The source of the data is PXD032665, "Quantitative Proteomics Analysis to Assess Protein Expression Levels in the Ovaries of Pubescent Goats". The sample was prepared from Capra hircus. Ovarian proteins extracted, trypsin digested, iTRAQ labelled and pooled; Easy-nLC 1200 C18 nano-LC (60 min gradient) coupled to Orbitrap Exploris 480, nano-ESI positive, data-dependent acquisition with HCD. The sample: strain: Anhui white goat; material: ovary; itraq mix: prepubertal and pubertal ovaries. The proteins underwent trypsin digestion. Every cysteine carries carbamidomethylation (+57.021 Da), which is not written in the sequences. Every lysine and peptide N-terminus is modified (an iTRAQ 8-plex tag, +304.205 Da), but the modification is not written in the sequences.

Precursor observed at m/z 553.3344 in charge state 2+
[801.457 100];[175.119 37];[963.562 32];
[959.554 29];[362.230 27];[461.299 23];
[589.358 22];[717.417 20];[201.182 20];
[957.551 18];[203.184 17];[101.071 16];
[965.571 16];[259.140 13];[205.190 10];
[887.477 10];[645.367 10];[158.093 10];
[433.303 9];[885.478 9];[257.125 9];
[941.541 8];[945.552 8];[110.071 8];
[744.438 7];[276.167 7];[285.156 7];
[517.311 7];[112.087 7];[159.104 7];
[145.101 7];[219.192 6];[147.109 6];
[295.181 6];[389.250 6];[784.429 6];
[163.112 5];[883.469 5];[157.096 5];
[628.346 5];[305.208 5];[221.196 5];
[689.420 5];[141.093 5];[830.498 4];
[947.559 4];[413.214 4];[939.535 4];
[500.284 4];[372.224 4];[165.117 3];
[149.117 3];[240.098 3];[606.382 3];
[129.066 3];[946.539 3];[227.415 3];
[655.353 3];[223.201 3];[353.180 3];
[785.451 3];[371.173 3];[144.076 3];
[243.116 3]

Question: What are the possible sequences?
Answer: GNIQLTR
Conf.: 95%

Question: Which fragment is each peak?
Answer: 101.071 = immonium Q; 112.087 = immonium R-NH3; 158.093 = y1-NH3; 175.119 = y1; 259.140 = y2-NH3; 276.167 = y2; 362.230 = b1; 372.224 = y3-NH3; 389.250 = y3; 500.284 = y4-NH3; 517.311 = y4; 589.358 = b3; 689.420 = a4; 717.417 = b4; 744.438 = y6; 830.498 = b5

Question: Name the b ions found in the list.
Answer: b1, b3, b4 and b5.

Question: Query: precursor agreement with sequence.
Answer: Theoretical m/z = 553.3352, thus error = -1.4 ppm.